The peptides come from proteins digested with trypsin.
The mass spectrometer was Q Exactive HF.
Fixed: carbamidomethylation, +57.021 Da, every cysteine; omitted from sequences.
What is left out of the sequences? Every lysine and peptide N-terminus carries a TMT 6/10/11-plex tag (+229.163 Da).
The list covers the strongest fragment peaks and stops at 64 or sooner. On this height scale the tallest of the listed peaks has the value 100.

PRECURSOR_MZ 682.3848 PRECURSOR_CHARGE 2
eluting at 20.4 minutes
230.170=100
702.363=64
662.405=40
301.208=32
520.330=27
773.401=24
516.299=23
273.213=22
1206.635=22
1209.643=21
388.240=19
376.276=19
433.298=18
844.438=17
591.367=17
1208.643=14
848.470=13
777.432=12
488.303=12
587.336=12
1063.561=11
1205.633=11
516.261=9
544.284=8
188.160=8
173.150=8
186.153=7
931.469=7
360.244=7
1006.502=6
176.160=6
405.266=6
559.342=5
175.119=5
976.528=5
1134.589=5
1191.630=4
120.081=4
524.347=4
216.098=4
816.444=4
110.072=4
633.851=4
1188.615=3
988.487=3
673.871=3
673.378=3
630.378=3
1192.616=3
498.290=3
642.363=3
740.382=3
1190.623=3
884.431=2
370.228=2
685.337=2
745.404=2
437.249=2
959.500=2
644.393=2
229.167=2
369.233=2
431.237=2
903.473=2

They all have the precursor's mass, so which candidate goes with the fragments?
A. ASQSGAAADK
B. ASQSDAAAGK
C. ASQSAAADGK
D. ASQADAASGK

Result: D, ASQADAASGK.

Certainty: 0.99
Fragment ions:
- 376.28: y1
- 433.30: y2
- 520.33: y3
- 591.37: y4
- 662.41: y5
- 777.43: y6
- 848.47: y7
- 976.53: y8
- 1063.56: y9
- 301.21: b1
- 388.24: b2
- 516.30: b3
- 587.34: b4
- 702.36: b5
- 773.40: b6
- 844.44: b7
- 931.47: b8
- 988.49: b9
- 644.39: y5-H2O
- 959.50: y8-NH3
- 370.23: b2-H2O
- 498.29: b3-H2O
- 685.34: b5-NH3
- 273.21: a1
- 360.24: a2
- 488.30: a3
- 559.34: a4
- 745.40: a6
- 816.44: a7
- 903.47: a8
- 673.38: prec-H2O(2+)
- 673.87: prec-NH3(2+)
- 216.10: int(SQ)
- 230.17: intact tag